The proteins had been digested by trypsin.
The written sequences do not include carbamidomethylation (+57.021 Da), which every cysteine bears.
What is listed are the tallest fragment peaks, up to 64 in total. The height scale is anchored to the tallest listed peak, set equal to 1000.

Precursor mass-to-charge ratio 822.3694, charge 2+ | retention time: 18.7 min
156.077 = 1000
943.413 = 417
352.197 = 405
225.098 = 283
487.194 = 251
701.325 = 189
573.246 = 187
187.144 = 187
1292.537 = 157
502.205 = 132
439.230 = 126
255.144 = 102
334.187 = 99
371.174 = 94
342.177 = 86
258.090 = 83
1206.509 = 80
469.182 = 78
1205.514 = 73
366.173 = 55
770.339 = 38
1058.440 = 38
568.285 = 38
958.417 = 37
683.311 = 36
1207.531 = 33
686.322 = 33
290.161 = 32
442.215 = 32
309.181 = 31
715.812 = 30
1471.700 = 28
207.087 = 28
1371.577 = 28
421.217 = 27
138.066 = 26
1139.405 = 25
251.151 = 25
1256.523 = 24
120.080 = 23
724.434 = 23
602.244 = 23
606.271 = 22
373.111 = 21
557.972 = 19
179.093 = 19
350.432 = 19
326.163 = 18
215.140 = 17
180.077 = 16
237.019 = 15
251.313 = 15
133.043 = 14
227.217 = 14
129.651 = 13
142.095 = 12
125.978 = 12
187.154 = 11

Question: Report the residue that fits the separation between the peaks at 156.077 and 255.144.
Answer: That is a gap of 99.067, so it matches valine (V) (residue mass 99.068).

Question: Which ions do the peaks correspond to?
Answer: {"imm(F)": 120.080, "imm(C(cam))": 133.043, "y1-18": 138.066, "y1": 156.077, "a2": 187.144, "internal-HS-18": 207.087, "b2": 215.140, "internal-HS": 225.098, "internal-IH": 251.151, "y2": 255.144, "internal-PC": 258.090, "b3-18": 334.187, "y3": 342.177, "b3": 352.197, "internal-PCI": 371.174, "b4-18": 421.217, "b4": 439.230, "internal-PCIA": 442.215, "internal-HSFD": 487.194, "y4": 502.205, "b5-18": 568.285, "y5": 573.246, "internal-PCIAC": 602.244, "b6-18": 683.311, "y6": 686.322, "b6": 701.325, "y8": 943.413, "b8": 958.417, "y9": 1058.440, "y10": 1205.514, "y10+i": 1206.509, "y11": 1292.537, "b12-18": 1371.577}

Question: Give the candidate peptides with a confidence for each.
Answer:
1) TIHSFDPCIACSVH (very strong)

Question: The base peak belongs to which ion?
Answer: At m/z 156.077: y1, corresponding to the last residue (H), charge 1+.

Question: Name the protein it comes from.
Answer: Nickel-dependent hydrogenase large subunit (EGM89_00825, A0AB74KMF6, Helicobacter pylori), residues 544 to 557 (not unique: other genes encoding it, 33).